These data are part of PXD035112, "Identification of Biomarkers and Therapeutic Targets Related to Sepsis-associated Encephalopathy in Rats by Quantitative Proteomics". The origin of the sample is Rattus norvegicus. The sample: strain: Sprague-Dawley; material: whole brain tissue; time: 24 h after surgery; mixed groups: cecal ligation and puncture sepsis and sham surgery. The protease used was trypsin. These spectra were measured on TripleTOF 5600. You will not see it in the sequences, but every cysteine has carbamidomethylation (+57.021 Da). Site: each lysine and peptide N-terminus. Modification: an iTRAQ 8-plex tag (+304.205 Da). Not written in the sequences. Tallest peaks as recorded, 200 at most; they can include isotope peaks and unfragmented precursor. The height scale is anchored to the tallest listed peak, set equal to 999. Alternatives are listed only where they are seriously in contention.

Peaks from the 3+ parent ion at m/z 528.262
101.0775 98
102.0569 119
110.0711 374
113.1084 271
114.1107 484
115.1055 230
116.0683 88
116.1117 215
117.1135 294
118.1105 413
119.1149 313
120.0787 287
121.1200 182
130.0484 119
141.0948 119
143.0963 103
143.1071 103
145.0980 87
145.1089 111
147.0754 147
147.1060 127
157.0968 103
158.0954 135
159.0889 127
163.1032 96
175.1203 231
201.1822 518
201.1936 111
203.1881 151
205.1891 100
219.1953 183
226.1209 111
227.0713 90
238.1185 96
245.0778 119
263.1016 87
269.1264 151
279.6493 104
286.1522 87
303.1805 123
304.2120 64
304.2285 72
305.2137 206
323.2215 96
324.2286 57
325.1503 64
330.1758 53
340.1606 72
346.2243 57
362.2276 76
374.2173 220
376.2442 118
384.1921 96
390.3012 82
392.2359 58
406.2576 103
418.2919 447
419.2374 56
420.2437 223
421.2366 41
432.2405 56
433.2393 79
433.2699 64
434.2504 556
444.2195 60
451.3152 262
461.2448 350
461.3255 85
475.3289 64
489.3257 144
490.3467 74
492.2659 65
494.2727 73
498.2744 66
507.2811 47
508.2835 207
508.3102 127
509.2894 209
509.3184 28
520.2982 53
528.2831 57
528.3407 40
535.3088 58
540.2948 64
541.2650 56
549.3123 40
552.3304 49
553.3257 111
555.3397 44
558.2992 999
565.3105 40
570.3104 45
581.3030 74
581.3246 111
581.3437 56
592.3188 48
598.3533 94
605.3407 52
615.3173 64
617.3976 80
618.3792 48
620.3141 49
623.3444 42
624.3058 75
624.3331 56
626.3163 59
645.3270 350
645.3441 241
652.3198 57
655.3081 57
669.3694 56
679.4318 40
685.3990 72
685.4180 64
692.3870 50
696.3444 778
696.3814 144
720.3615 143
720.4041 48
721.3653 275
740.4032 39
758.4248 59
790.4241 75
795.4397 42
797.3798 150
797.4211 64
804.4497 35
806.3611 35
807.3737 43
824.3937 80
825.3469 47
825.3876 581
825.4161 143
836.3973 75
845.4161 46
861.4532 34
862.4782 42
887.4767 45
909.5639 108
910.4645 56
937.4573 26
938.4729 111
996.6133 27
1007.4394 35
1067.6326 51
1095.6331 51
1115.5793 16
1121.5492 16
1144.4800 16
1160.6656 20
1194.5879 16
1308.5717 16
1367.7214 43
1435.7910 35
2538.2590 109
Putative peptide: EFDELSPSAQR
Estimated probability: 99%
Lower-ranked matches: -
Chemical formula: C61[13C]7H107N18[15N]O24 | Calculated mass: 1581.7942 Da | Cleavages seen: 10 of 10 | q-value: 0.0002 | Neutral mass: 1581.764 Da | Stretches of unproven order: none
Fragment ions: 113.1084: reporter ion, 114.1107: reporter ion, 115.1055: reporter ion, 116.1117: reporter ion, 117.1135: reporter ion, 118.1105: reporter ion, 119.1149: reporter ion, 121.1200: reporter ion, 158.0954: y1-NH3, 175.1203: y1, 279.6493: y5²⁺, 286.1522: y2-NH3, 303.1805: y2, 305.2137: tag ion, 374.2173: y3, 406.2576: a1, 434.2504: b1, 444.2195: y4-NH3, 461.2448: y4, 540.2948: y5-H2O, 541.2650: y5-NH3, 553.3257: a2, 558.2992: y5, 581.3246: b2, 645.3270: y6, 696.3444: b3, 740.4032: y7-H2O, 758.4248: y7, 807.3737: b4-H2O, 825.3876: b4, 938.4729: b5